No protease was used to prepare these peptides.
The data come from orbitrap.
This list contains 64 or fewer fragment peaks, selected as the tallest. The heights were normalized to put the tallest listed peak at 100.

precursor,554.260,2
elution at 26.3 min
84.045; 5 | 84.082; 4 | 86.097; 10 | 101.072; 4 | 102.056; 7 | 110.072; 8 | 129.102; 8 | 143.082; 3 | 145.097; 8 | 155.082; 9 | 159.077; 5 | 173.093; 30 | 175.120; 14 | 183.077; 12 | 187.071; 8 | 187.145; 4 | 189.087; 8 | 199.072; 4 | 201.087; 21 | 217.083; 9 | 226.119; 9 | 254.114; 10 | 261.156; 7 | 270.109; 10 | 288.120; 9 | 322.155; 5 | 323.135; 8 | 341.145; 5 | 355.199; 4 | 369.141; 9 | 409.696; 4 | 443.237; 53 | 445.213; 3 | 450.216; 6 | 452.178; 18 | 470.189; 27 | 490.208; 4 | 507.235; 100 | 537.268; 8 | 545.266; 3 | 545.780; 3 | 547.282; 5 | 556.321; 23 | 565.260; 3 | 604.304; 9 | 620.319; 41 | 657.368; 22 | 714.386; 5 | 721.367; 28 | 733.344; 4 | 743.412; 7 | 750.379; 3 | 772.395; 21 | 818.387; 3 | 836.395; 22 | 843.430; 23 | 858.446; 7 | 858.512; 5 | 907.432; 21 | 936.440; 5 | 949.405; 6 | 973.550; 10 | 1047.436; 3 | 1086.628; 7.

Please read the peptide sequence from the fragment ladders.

The precursor ion (m/z 554.260, charge 2+) has a neutral mass of 1106.505 Da.

y series, read from the C-terminus, beginning at water plus a proton (19.018):
y1 175.120: +156.102 = R
y2 322.155: +147.035 = M(+15.99)
y3 450.216: +128.061 = Q
y4 507.235: +57.019 = G
y5 620.319: +113.084 = L/I
y6 721.367: +101.048 = T
y7 836.395: +115.028 = D
y8 907.432: +71.037 = A
End of the y ladder to MH+: 200.08 = possibly A + E, or C + P

Partial sequence: [200.08 Da]ADTLGQM(ox)R. Read L as L or I.

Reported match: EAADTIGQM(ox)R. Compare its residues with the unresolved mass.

- EA: calculated 200.080, observed 200.08
The peptide's calculated mass is 1106.503 Da.

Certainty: near certain, 99%
Fragment matches:
immonium E-H2O	84.05
immonium L/I	86.10
immonium Q	101.07
a1	102.06
int AA	143.08
int AD-CO	159.08
a2	173.09
y1	175.12
b2-H2O	183.08
int AD	187.07
int DT-CO	189.09
int DT-H2O	199.07
b2	201.09
int DT	217.08
b3-H2O	254.11
int ADT-H2O	270.11
int ADT	288.12
y2	322.16
b4-H2O	369.14
y7-H2O²⁺	409.70
y4-CH4SO	443.24
y8-H2O²⁺	445.21
y3	450.22
b5-H2O	470.19
y4-NH3	490.21
y4	507.24
y5-CH4SO	556.32
y5	620.32
y6-CH4SO	657.37
y6	721.37
y7-CH4SO	772.40
y7-H2O	818.39
y7	836.40
y8-CH4SO	843.43
y8	907.43